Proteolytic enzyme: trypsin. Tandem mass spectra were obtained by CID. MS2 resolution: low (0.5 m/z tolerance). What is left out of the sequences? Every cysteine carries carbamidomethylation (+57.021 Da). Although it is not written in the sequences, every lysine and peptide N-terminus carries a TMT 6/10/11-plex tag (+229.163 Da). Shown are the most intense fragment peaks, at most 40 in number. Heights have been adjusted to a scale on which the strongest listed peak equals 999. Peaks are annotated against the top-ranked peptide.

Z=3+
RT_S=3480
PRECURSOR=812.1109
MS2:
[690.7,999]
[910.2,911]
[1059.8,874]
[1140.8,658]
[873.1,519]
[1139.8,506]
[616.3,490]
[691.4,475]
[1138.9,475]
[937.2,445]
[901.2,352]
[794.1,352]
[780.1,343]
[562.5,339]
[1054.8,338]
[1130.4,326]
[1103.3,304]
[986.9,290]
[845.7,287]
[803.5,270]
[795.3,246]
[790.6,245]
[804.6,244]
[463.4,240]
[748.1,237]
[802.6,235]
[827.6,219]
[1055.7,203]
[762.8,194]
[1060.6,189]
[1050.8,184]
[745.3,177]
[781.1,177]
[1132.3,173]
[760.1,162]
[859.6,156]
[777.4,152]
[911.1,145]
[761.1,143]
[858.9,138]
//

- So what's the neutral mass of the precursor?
  2433.311 Da = 3 × (m/z − 1.00728).

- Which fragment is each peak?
  463.4 y2, 562.5 y3, 616.3 b4, 690.7 y4 or b8²⁺, 748.1 b9²⁺, 827.6 y5, 845.7 y10²⁺, 873.1 b11²⁺, 910.2 y11²⁺, 937.2 b12²⁺, 986.9 b13²⁺, 1050.8 y14-H2O²⁺, 1054.8 y7, 1055.7 y7+i, 1059.8 y14²⁺

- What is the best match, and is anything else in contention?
  SPSDEYKDNLHQVSK
Match confidence: confident, 99%